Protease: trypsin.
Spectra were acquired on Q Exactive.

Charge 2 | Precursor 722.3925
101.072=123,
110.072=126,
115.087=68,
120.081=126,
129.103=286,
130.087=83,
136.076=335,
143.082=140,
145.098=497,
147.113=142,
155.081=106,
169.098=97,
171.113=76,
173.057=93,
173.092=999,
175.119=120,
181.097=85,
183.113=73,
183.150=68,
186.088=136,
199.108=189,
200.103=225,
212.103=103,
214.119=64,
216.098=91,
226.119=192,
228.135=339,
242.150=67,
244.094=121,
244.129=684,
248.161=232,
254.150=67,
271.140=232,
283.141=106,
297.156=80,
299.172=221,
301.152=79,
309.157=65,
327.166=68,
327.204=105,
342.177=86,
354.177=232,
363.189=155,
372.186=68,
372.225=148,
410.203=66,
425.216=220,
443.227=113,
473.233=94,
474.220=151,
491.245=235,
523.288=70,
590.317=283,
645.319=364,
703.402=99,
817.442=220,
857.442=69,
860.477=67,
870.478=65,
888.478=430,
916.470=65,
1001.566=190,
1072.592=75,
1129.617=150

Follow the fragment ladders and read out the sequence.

Charge 2+ and m/z 722.3925 put the neutral mass of the precursor at 1442.770 Da.

In the y series, reading runs from the C-terminus and begins at water plus a proton (19.018):
y1 147.113: +128.095 = K
y2 248.161: +101.048 = T
y3 363.189: +115.028 = D
y4 491.245: +128.056 = Q
y5 590.317: +99.072 = V
y6 703.402: +113.085 = L/I
y7 817.442: +114.040 = N
y8 888.478: +71.036 = A
y9 1001.566: +113.088 = L/I
y10 1072.592: +71.026 = A
y11 1129.617: +57.025 = G
Remaining mass between the last y ion and MH+: 314.16 = a mass that would fit K + W

Beginning at a proton (1.007), read the b ions from the N-terminus:
b2 173.092: +172.085 = a mass that would fit A + T
b3 244.129: +71.037 = A
b? 372.186: +128.057 = a mass that would fit Q, or A + G
b? 443.227: +71.041 = A

Joining the ladders at b 244.129 and y 1129.617: 71.04 = A

From these steps alone: [172.085]AAGALANLVQDTK. Any L could be I.

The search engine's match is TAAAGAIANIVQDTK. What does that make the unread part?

172.085: TA, 172.085 by calculation
Total: 1442.773 Da calculated, 1442.770 Da from the precursor.

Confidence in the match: 99%
Annotated peaks: 101.07 is immonium Q, 115.09 is AA-CO internal, 129.10 is y1-H2O, 130.09 is y1-NH3, 143.08 is AA internal, 145.10 is a2, 147.11 is y1, 155.08 is b2-H2O, 173.09 is b2, 186.09 is AN internal, 200.10 is AAG internal, 214.12 is AAA internal, 216.10 is QD-CO internal, 226.12 is b3-H2O, 228.14 is NI internal, 242.15 is GAI internal, 244.09 is QD internal, 244.13 is b3, 248.16 is y2, 271.14 is AAAG internal, 297.16 is b4-H2O, 299.17 is IAN internal, 327.20 is NIV internal, 354.18 is b5-H2O, 363.19 is y3, 372.19 is b5, 425.22 is b6-H2O, 443.23 is b6, 473.23 is y4-H2O, 474.22 is y4-NH3, 491.25 is y4, 590.32 is y5, 703.40 is y6, 817.44 is y7, 870.48 is y8-H2O, 888.48 is y8, 1001.57 is y9, 1072.59 is y10, 1129.62 is y11